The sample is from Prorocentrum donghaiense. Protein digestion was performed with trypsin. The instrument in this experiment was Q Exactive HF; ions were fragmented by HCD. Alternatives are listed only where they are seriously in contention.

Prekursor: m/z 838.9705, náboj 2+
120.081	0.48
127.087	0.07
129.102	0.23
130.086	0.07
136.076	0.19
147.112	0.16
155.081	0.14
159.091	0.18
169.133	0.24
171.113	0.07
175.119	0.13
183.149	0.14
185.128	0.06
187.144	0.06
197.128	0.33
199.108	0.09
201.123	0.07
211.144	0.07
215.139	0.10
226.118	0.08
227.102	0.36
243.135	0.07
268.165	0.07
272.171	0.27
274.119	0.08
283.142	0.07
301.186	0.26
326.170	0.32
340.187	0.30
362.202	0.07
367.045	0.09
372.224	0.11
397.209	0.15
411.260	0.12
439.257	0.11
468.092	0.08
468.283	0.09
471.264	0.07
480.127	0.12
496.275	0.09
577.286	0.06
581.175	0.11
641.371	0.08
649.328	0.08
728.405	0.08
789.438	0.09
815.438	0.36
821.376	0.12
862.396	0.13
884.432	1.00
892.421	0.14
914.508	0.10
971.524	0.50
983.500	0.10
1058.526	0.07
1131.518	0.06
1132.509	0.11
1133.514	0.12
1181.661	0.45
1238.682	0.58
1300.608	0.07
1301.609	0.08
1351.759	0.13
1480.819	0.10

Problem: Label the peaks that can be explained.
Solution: 175.119 = y1 | 272.171 = y2 | 471.264 = y4 | 641.371 = y6 | 728.405 = y7 | 815.438 = y8 | 914.508 = y9 | 971.524 = y10 | 1181.661 = y12 | 1238.682 = y13 | 1351.759 = y14 | 1480.819 = y15 | 789.438 = y16(2+) | 197.128 = b2 | 326.170 = b3 | 439.257 = b4 | 496.275 = b5 | 169.133 = a2 | 411.260 = a4 | 468.283 = a5 | 268.165 = LGP internal | 340.187 = PEL internal | 397.209 = PELG internal

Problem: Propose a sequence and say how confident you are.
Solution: VPELGPIGVSSGLAQPR (99%)

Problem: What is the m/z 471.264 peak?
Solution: That's y4 at m/z 471.264, in other words the last 4 residues (AQPR), charge 1+.

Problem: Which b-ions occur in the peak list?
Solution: b2, b3, b4 and b5.

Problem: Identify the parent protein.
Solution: homogentisate 1,2-dioxygenase (PCOR1329_LOCUS43326, A0ABN9TXN7, Prorocentrum cordatum), residues 206 to 222.